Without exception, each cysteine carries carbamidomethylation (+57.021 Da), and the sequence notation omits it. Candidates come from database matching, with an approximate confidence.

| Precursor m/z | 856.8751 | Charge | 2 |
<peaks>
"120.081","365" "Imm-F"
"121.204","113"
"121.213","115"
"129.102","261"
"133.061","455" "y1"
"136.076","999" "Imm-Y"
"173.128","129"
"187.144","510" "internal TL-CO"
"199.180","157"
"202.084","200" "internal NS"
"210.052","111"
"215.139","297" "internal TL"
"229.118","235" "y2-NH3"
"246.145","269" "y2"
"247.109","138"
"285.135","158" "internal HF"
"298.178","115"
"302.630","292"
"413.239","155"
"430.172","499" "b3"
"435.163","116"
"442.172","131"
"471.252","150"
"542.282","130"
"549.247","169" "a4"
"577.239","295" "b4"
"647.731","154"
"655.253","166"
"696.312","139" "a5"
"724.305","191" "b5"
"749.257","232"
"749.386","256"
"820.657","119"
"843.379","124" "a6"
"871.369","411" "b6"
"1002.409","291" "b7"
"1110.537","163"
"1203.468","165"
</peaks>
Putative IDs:
#1 YEHFFFMNSYTLN - 99%
Modified residues: none
Mass error: +0.9 ppm
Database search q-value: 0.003
Neutral mass: 1711.736 Da
Order not shown by the fragments: Y1-H3, N8-T11

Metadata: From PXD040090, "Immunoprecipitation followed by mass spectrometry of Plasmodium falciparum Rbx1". Material from Plasmodium falciparum 3D7 was analysed. The sample: treatment: Myc-Trap immunoprecipitation; extract: anti-Myc immunoprecipitate eluate. The protein sample was treated with trypsin for digestion. Spectra were acquired by HCD fragmentation; the instrument was Q Exactive HF.